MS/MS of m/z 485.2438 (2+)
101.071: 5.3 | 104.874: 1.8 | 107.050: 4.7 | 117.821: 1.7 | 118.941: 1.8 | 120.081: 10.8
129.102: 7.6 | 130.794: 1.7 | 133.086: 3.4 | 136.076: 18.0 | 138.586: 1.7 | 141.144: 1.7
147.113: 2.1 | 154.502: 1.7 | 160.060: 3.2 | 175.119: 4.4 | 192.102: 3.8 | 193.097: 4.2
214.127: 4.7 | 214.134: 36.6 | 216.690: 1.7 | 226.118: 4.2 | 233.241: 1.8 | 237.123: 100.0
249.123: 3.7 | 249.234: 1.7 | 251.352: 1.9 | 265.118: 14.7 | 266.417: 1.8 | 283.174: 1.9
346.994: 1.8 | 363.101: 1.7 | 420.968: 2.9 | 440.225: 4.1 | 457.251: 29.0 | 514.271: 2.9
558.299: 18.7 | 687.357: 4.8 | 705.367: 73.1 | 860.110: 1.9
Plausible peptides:
- TYFTPQGR (high, 98%)
Chemical formula: C44H64N12O13; Monoisotopic mass: 968.4716 Da; Intensity explained: 75%; Cleavages seen: 4 of 7; Source protein: Elongation factor G-like protein (sll0830, Q55421); Residues: 302-309; Taxon: Synechocystis sp.; Precursor neutral mass: 968.473 Da; Residues whose order the peaks leave open: T1-Y2, P5-G7
Peak labels: immonium Q = 101.071; immonium F = 120.081; immonium Y = 136.076; y1+ = 175.119; y2-H2O+ = 214.127; int(PQ) = 226.118; a2+ = 237.123; int(FT) = 249.123; b2+ = 265.118; y4-NH3+ = 440.225; y4+ = 457.251; y5+ = 558.299; y6-H2O+ = 687.357; y6+ = 705.367

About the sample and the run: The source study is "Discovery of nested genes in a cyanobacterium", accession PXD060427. In terms of species, the sample is from Synechocystis sp. PCC 6803. Recorded for this sample: strain: PCC 6803 wild type; material: cells; genotype: wild type carrying rhamnose-inducible FLAG-tagged protein plasmid; medium: CD medium, high-density cultivation; time: 24 h after rhamnose induction; extract: anti-FLAG co-immunoprecipitation eluate. Cleaved with trypsin. Acquired on Q Exactive HF. Peaks come from MaxQuant's processed lists, in which most multiply charged fragments are given as 1+.